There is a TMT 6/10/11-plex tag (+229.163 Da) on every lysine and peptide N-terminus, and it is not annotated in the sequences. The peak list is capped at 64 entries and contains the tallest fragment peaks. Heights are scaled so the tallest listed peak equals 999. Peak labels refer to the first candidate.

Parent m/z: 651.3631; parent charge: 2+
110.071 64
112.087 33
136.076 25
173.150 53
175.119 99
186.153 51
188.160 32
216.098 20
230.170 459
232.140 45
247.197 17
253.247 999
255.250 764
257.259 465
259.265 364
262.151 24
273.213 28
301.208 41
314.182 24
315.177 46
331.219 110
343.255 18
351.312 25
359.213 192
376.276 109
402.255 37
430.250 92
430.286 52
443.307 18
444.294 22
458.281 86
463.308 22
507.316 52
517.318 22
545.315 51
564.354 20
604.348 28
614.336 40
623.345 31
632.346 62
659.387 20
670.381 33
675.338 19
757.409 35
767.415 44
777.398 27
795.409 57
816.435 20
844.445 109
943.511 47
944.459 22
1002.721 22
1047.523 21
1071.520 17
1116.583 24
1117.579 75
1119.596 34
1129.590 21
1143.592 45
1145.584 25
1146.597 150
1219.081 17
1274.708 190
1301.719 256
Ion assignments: 230.170 (tag ion), 1301.719 (precursor), 359.213 (b1), 331.219 (a1), 376.276 (y1), 844.445 (y5), 458.281 (b2), 632.346 (b4), 795.409 (b5), 507.316 (y2), 430.286 (a2), 545.315 (b3), 943.511 (y6), 767.415 (a5), 614.336 (b4-H2O), 757.409 (y4), 670.381 (y3), 604.348 (a4), 777.398 (b5-H2O), 136.076 (imm Y), 517.318 (a3)
Peptide: EVSSYMK
Certainty: 0.99
Mods: only the fixed ones; Calculated mass: 1300.7103 Da; Precursor mass error: +1.1 ppm; From protein: Elongation factor 1-alpha (KIW84_076757, A0A9D4VXP6); Protein's organism: Pisum sativum; Precursor neutral mass: 1300.712 Da; Residues the ladder does not order: none

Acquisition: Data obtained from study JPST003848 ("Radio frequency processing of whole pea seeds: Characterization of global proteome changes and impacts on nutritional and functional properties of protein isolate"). Organism of origin: Lathyrus oleraceus subsp. oleraceus. Recorded for this sample: material: seed protein isolate. Digestion: trypsin. For these measurements the instrument was Q Exactive.